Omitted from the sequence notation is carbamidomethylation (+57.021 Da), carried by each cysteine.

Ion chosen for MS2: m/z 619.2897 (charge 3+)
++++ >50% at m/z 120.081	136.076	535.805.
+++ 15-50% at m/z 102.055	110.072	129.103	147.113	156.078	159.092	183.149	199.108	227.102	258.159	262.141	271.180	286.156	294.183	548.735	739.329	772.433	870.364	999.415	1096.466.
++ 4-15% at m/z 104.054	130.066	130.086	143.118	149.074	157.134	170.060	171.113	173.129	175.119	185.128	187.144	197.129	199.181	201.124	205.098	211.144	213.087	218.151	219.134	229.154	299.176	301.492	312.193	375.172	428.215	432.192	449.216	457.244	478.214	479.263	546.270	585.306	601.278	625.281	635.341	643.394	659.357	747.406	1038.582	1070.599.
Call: WVYPLTPEMNFTDDK
Confidence in the match: confident
Modified residues: none | Molecular formula: C86H122N18O26S | Monoisotopic mass: 1854.8498 Da | Mass error: -1.4 ppm | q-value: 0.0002 | Residues the ladder does not order: W1-V2, T12-D13
Marked peaks: y1 (147.113) | y2 (262.141) | y4 (478.214) | y5 (625.281) | y6 (739.329) | y7 (870.364) | y8 (999.415) | y9 (1096.466) | y9++ (548.735) | b2 (286.156) | b3 (449.216) | b4 (546.270) | b5 (659.357) | y1-H2O (129.103) | y1-NH3 (130.086) | a2 (258.159) | internal-TP-CO (171.113) | internal-PL-CO (183.149) | internal-TP (199.108) | internal-PL (211.144) | internal-PE (227.102) | internal-PLT-H2O (294.183) | internal-PLT (312.193) | imm(E) (102.055) | imm(M) (104.054) | imm(F) (120.081) | imm(Y) (136.076) | imm(W) (159.092)

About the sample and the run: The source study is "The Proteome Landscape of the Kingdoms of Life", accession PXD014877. The protease used was trypsin. Fragmentation was carried out by HCD, with Q Exactive as the instrument.